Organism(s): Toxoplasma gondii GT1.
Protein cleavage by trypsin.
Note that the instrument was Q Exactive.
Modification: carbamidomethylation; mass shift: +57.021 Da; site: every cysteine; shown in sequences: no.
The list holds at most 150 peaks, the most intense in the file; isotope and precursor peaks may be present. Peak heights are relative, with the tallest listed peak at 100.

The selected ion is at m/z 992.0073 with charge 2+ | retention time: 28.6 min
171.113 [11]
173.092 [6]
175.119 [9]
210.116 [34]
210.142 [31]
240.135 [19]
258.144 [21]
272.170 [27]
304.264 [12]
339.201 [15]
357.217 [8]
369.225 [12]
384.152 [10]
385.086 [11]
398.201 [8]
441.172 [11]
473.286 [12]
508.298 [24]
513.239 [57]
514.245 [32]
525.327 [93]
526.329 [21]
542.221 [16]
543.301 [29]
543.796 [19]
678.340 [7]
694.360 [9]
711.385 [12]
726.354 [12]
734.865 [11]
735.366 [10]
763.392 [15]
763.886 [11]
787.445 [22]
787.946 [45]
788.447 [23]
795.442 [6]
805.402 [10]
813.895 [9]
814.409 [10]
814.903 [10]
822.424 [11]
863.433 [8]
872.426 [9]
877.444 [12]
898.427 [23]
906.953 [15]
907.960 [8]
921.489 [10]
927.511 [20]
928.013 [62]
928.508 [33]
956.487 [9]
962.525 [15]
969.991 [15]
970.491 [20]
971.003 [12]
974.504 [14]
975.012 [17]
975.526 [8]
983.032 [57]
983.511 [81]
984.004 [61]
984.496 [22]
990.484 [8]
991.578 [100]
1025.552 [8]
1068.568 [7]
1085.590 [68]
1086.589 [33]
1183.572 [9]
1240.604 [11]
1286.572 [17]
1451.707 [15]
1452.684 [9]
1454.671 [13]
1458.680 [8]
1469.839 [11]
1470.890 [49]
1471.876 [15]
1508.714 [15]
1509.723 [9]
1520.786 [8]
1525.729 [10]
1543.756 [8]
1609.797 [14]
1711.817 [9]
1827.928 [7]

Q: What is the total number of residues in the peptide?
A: 19 residues long.

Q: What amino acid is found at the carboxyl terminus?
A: R = arginine.

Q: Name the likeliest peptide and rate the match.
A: AVSVTGPNGDFVQGEPRPR
Probability: 0.99

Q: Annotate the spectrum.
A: [(525.33, "y4"), (983.51, "p-NH3(2+)"), (1085.59, "y9"), (984.00, "p-NH3(2+) isotope"), (1086.59, "y9 isotope"), (543.30, "y9(2+)"), (272.17, "y2"), (508.30, "y4-NH3"), (898.43, "b10"), (526.33, "y4 isotope"), (258.14, "b3"), (240.14, "b3-H2O"), (906.95, "y17(2+)"), (1508.71, "y14-NH3"), (339.20, "b4-H2O"), (763.39, "y14(2+)"), (1451.71, "y13-NH3"), (1609.80, "y15-NH3"), (726.35, "y13-NH3(2+)"), (711.39, "y6"), (171.11, "b2"), (1240.60, "y11-NH3"), (822.42, "y7-NH3"), (734.87, "y13(2+)"), (921.49, "y8-NH3"), (735.37, "y13(2+) isotope"), (384.15, "internal PNGD"), (1525.73, "y14"), (805.40, "y15-NH3(2+)"), (1509.72, "y14-NH3 isotope"), (1183.57, "y10-NH3"), (1711.82, "b17"), (813.90, "y15(2+)"), (694.36, "y6-NH3"), (956.49, "y18(2+)"), (175.12, "y1"), (863.43, "y16(2+)"), (1458.68, "b15"), (357.22, "b4"), (1068.57, "y9-NH3")]

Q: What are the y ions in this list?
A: y1, y2, y4, y6, y9, y13, y14, y15, y16, y17 and y18.

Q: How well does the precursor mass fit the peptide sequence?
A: The error is +1.5 ppm, given a calculated m/z of 992.0058.